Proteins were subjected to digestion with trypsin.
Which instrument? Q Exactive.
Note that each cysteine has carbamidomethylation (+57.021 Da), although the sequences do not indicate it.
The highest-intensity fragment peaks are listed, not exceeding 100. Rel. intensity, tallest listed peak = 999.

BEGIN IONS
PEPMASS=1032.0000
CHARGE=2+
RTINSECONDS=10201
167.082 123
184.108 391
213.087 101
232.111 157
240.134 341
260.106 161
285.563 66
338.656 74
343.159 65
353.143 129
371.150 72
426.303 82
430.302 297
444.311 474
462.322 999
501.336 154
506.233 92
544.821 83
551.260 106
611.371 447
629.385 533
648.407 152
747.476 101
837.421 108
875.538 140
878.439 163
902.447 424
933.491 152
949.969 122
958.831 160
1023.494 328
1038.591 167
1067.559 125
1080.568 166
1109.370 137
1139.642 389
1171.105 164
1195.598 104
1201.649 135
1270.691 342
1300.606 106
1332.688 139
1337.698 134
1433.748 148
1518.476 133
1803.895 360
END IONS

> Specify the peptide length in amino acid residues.
It contains 18 residues.

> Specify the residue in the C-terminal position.
Residue: lysine (K).

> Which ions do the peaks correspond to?
- 430.302: y4+
- 501.336: y5+ +A
- 648.407: y6+ +F
- 747.476: y7+ +V
- 875.538: y8+ +Q
- 1038.591: y9+ +Y
- 1139.642: y10+ +T
- 1270.691: y11+ +M
- 1433.748: y12+ +Y
- 1803.895: y16+
- 902.447: y16++
- 260.106: b2+ +QM
- 232.111: a2+
- 1023.494: precursor-NH3++

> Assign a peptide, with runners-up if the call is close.
* QMPDGTYMTYQVFAGLIK	98%

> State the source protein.
Uncharacterized protein ZK1320.3 (ZK1320.3, Q09365), residues 189 to 206.